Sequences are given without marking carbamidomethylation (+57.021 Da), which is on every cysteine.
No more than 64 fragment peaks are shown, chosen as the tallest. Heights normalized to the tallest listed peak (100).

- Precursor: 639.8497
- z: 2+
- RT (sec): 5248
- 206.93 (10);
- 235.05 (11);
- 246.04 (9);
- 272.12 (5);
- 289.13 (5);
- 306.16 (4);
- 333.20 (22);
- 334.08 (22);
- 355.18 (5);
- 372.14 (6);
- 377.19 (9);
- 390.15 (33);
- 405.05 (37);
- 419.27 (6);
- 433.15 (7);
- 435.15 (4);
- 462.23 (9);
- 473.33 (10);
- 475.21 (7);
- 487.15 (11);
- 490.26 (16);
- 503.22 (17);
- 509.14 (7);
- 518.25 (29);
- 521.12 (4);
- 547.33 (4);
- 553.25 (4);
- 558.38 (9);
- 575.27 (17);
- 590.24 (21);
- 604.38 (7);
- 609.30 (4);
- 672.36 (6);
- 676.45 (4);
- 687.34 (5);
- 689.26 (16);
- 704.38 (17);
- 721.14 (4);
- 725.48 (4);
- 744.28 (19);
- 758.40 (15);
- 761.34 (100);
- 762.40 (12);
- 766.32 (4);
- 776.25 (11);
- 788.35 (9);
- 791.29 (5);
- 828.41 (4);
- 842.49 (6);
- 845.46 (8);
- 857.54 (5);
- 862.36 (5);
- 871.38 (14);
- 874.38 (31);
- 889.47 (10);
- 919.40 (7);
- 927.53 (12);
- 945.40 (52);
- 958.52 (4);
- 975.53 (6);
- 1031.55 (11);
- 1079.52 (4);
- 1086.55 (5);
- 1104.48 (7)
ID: AYVAIGNSIGSAR - 99%
Mods: none | Monoisotopic mass: 1277.6728 Da | Error: +9.4 ppm | Share of listed intensity explained: 77% | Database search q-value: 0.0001
Marked peaks: y2 (246.04); y3 (333.20); y4 (390.15); y5 (503.22); y6 (590.24); y7 (704.38); y8 (761.34); y9 (874.38); y10 (945.40); y10(2+) (473.33); y12(2+) (604.38); b2 (235.05); b3 (334.08); b4 (405.05); b5 (518.25); b6 (575.27); b7 (689.26); b8 (776.25); b9 (889.47); b12 (1104.48); y7-NH3 (687.34); y8-NH3 (744.28); y10-H2O (927.53); b7-NH3 (672.36); b8-H2O (758.40); b9-H2O (871.38); b12-H2O (1086.55); a2 (206.93); a3 (306.16); a4 (377.19); a5 (490.26); a6 (547.33); y8 iso1 (762.40)

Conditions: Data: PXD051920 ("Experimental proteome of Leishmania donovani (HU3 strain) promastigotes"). The analysed material came from Leishmania donovani. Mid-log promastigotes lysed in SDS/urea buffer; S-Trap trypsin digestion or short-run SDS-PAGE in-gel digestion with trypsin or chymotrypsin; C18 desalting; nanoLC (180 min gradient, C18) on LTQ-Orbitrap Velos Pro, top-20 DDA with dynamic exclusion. The sample: strain: HU3; material: promastigote cells; time: mid-logarithmic growth phase; medium: RPMI with 10% fetal bovine serum and hemin. The digestion used trypsin. Source instrument: LTQ Orbitrap Velos. Fragment tolerance: 0.5 m/z.